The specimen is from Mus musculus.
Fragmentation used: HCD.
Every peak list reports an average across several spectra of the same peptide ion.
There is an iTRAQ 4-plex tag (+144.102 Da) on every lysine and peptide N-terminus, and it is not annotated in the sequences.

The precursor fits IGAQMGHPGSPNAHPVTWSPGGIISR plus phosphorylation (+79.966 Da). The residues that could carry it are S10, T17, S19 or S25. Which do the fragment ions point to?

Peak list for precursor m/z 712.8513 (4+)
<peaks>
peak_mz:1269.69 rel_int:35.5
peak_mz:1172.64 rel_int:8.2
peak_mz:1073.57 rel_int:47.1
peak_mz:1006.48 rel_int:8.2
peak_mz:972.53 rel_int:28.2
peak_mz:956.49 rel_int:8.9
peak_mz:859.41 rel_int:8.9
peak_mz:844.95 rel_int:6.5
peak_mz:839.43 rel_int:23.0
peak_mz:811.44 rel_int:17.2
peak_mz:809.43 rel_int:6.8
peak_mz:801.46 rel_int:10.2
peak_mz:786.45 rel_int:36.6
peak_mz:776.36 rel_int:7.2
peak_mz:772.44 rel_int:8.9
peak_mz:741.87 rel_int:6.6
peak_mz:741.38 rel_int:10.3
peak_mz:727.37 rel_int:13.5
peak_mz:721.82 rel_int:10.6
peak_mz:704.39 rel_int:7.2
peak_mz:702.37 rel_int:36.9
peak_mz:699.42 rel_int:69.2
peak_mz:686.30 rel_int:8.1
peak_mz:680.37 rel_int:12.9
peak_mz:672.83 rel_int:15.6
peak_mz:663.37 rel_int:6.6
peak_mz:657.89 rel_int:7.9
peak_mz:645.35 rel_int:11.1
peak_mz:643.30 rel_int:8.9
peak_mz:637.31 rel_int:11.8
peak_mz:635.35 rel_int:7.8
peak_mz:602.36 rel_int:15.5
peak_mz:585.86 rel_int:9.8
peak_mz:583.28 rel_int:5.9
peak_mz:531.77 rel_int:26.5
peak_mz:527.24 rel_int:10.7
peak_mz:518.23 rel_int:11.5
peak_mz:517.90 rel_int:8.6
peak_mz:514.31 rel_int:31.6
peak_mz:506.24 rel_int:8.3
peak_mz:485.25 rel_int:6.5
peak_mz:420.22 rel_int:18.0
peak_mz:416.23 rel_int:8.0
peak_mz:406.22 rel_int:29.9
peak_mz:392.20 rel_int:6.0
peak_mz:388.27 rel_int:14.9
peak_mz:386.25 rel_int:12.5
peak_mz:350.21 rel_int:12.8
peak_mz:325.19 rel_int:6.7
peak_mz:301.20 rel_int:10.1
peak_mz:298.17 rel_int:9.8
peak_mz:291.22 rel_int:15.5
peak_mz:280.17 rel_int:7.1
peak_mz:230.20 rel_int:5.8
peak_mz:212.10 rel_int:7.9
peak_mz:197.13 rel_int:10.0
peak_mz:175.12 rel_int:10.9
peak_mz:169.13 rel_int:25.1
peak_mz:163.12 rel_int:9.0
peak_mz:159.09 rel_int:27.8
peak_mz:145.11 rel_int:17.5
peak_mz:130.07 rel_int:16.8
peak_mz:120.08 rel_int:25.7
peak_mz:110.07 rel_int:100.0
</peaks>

Supporting ion data: b_14^3 at 527.24, y_10 at 1073.57 and y_12 at 1269.69. Fit: S10, not T17. It is S10, and not S19, that fits y_8 at 786.45, y_10 at 1073.57 and y_12 at 1269.69. Judged by y_7 at 699.42, y_8 at 786.45 and y_10 at 1073.57, the fit is to S10 and not to S25. The location is S10: IGAQMGHPGS(+79.97)PNAHPVTWSPGGIISR.

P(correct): 99%
Explained peaks: 110.07 is imm. H, 699.42 is y_7, 1073.57 is y_10, 702.37 is b_6, 786.45 is y_8, 1269.69 is y_12, 514.31 is b_4, 972.53 is y_9, 159.09 is imm. W, 531.77 is b_10-H3PO4^2, 169.13 is internal PV-CO, 839.43 is b_7, 420.22 is b_7^2, 145.11 is tag ion, 811.44 is a_7, 672.83 is b_13-H3PO4^2, 602.36 is y_6, 350.21 is y_7^2, 386.25 is b_3, 637.31 is b_12-H3PO4^2, 645.35 is b_5, 175.12 is y_1, 527.24 is b_14^3, 721.82 is b_13^2, 197.13 is internal PV, 298.17 is internal PVT, 956.49 is y_19-H3PO4^2, 1172.64 is y_11, 686.30 is b_12^2, 212.10 is internal PN, 635.35 is y_12^2, 280.17 is internal PVT-H2O, 325.19 is internal PGGI, 844.95 is y_16^2, 230.20 is a_1